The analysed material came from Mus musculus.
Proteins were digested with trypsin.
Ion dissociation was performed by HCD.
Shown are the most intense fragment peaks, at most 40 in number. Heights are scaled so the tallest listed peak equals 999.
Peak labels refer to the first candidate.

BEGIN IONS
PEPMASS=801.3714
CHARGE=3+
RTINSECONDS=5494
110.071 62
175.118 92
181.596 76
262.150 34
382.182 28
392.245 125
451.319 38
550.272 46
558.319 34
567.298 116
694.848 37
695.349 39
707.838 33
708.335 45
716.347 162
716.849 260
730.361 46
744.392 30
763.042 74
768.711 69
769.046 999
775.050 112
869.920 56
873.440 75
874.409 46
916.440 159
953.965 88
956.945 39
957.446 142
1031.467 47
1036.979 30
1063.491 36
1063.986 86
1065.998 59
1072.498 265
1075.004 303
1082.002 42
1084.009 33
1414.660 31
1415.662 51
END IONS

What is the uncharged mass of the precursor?
It comes to 2401.092 Da, via (m/z − 1.00728) × 3.

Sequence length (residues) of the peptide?
The peptide is 16 residues long.

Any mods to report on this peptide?
Yes, the peptide has a TMTpro tag on the N-terminus and phosphorylation on S3.

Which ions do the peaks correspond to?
{"716.849": "y11^2 13C", "716.347": "y11^2", "916.440": "y7", "392.245": "b1", "567.298": "y5", "175.118": "y1", "873.440": "b5-98", "768.711": "parent-98^3", "110.071": "H immonium", "1415.662": "y11-17 13C", "1031.467": "y8", "550.272": "y5-17", "730.361": "y6", "708.335": "y11-17^2 13C", "695.349": "b9-98^2 13C", "956.945": "y15-98^2", "694.848": "b9-98^2", "558.319": "b3-98", "262.150": "y2", "707.838": "y11-17^2", "1414.660": "y11-17", "744.392": "b4-98", "382.182": "y3-17"}

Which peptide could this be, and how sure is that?
[TMTpro]-SPS[Phospho]WEPFRDWYPAHSR
Estimated probability: 0.98

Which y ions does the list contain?
y1, y2, y5, y6, y7, y8 and y11.

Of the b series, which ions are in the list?
b1.